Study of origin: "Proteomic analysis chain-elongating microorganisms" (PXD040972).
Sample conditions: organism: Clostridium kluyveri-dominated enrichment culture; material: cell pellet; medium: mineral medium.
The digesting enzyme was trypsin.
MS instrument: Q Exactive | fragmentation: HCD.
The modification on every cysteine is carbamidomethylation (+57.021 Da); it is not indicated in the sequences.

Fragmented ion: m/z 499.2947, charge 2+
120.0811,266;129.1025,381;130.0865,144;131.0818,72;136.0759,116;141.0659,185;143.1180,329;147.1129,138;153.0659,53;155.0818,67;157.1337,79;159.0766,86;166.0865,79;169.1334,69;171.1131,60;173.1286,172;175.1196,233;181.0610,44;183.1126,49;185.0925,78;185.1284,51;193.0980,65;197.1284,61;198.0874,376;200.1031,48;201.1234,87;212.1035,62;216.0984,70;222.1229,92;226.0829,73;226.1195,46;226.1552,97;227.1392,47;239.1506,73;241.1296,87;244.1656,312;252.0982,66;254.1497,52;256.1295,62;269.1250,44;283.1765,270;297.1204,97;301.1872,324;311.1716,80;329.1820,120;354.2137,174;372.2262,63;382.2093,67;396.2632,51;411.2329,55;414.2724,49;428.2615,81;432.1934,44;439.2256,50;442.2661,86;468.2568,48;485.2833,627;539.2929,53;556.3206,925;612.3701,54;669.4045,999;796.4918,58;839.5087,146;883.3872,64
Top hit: GTGIIAGGPVR
Confidence in the match: confident
Mods: none; Elemental formula: C43H76N14O13; Error: +3.2 ppm; Share of listed intensity explained: 61%; Bond coverage: 7 of 10; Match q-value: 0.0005; Neutral mass: 996.575 Da; Order not fixed by the main ion series: G1-T2, G8-V10
Ion assignments:
120.0811,266 unassigned;129.1025,381 unassigned;130.0865,144 unassigned;131.0818,72 a2;136.0759,116 unassigned;141.0659,185 b2-18;143.1180,329 internal GI-28;147.1129,138 unassigned;153.0659,53 unassigned;155.0818,67 internal GP;157.1337,79 internal IA-28;159.0766,86 b2;166.0865,79 unassigned;169.1334,69 internal PV-28;171.1131,60 internal GI;173.1286,172 unassigned;175.1196,233 y1;181.0610,44 unassigned;183.1126,49 unassigned;185.0925,78 unassigned;185.1284,51 internal IA;193.0980,65 unassigned;197.1284,61 internal PV;198.0874,376 b3-18;200.1031,48 unassigned;201.1234,87 unassigned;212.1035,62 internal GGP;216.0984,70 b3;222.1229,92 unassigned;226.0829,73 unassigned;226.1195,46 unassigned;226.1552,97 unassigned;227.1392,47 unassigned;239.1506,73 unassigned;241.1296,87 unassigned;244.1656,312 unassigned;252.0982,66 unassigned;254.1497,52 internal GPV;256.1295,62 unassigned;269.1250,44 unassigned;283.1765,270 unassigned;297.1204,97 unassigned;301.1872,324 a4;311.1716,80 b4-18;329.1820,120 b4;354.2137,174 y3-17;372.2262,63 unassigned;382.2093,67 unassigned;396.2632,51 unassigned;411.2329,55 y4-17;414.2724,49 a5;428.2615,81 y4;432.1934,44 unassigned;439.2256,50 unassigned;442.2661,86 b5;468.2568,48 y5-17;485.2833,627 y5;539.2929,53 y6-17;556.3206,925 y6;612.3701,54 unassigned;669.4045,999 y7;796.4918,58 unassigned;839.5087,146 y9;883.3872,64 unassigned